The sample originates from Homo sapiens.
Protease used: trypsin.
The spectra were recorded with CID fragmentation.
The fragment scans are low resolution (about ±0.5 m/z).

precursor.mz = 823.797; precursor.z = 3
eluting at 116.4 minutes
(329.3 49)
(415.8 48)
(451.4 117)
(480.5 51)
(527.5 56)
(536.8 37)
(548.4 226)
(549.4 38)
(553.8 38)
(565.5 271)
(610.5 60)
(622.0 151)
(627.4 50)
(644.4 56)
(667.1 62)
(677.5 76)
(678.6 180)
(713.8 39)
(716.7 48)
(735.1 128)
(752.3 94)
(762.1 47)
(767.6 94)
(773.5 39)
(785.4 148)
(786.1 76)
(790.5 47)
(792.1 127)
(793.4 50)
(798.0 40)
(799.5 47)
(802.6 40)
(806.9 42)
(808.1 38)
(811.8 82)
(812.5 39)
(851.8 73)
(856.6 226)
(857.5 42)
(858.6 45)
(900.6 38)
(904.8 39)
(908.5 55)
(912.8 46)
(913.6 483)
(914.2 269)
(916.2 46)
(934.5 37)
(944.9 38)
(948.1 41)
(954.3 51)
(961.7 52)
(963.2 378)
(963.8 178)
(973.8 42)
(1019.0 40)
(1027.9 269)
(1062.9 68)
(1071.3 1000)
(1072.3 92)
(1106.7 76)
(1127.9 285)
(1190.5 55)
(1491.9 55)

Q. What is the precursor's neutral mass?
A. The value is 2468.369 Da, the product of (m/z − 1.00728) and 3.

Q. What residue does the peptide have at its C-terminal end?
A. K (lysine).

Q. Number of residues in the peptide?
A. A total of 20 residues.

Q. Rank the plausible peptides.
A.
#1 TNISEVNAATLLLGIENQHK[TMTpro] - 99%

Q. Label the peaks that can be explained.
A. 451.4 (y1+), 480.5 (y5++), 536.8 (y6++), 622.0 (y8++), 678.6 (y9++), 735.1 (y10++), 785.4 (y11++), 856.6 (y13++), 913.6 (y14++), 963.2 (y15++), 1027.9 (y16++), 1071.3 (y17++), 1127.9 (y18++), 752.3 (y18+++), 329.3 (b3+), 644.4 (b6+), 900.6 (b9+), 627.4 (b6-NH3+), 565.5 (y7++ or y13-H2O+++)

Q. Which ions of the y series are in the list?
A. y1, y5, y6, y8, y9, y10, y11, y13, y14, y15, y16, y17 and y18.

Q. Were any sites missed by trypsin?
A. No.